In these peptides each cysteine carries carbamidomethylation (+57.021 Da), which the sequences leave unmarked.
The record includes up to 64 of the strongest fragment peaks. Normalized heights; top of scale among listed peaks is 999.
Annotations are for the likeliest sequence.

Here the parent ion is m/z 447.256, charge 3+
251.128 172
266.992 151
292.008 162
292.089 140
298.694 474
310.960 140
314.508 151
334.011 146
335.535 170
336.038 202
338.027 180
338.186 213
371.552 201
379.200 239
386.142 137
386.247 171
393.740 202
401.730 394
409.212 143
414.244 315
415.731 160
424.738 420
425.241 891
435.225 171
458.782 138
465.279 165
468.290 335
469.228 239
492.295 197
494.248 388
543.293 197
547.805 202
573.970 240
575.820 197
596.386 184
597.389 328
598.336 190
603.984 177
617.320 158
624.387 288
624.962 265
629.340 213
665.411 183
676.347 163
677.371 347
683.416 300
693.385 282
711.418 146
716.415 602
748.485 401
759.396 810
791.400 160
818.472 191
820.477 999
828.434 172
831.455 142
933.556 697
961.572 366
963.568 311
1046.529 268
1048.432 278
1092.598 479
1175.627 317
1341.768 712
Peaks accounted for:
* 379.200 = y3
* 629.340 = y5
* 414.244 = b3
* 624.387 = b5
* 711.418 = b6
* 424.738 = b7^2
* 961.572 = b8
* 1092.598 = b9
* 831.455 = b7-17
* 415.731 = b7-18^2
* 1175.627 = b10-18
* 386.247 = a3
* 596.386 = a5
* 683.416 = a6
* 933.556 = a8
Peptide call: KREPISHIMTK
Assignment confidence: 95%
Monoisotopic mass: 1338.7442 Da
Matched intensity: 24%
Bond coverage: 6 of 10

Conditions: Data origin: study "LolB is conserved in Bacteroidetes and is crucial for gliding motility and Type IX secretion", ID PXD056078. Taxon: Flavobacterium johnsoniae. enzyme=trypsin. Spectra were acquired on timsTOF Pro.